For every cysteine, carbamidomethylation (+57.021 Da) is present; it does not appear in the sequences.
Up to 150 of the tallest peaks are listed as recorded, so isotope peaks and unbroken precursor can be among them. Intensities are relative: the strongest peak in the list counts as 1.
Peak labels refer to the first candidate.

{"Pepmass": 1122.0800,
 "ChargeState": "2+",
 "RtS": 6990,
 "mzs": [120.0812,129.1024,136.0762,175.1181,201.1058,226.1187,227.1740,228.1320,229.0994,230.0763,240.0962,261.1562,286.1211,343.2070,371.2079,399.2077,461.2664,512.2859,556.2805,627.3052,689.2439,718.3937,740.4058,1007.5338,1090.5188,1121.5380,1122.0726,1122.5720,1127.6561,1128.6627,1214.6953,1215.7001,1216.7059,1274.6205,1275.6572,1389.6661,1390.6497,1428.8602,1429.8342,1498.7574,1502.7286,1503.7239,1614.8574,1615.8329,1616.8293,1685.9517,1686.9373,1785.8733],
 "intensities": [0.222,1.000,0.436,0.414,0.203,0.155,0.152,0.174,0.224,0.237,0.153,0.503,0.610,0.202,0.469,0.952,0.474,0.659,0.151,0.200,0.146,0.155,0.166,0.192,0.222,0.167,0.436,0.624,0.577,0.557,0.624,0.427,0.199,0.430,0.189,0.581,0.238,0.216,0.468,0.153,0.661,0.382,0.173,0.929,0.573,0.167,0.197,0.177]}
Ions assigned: y2 +NK 261.1562; y4 +SI 461.2664; y9 1090.5188; y11 +AL 1274.6205; y12 +D 1389.6661; y13 +L 1502.7286; y14 +I 1615.8329; y1-H2O 129.1024; b10-NH3++ 512.2859; int. PMG 286.1211; int. PMGI 399.2077; y13 M+1 1503.7239; y14 M+1 1616.8293
Peptide matches: {"KTPMGIILDALEQQEDSINK": "fairly high"}
Mods: none; Error: -2.7 ppm; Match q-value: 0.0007; Observed mass: 2242.145 Da

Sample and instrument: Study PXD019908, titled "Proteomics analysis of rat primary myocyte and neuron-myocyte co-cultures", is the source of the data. Sample source (organism): Rattus norvegicus. Protease: trypsin. The peptides were measured on Q Exactive.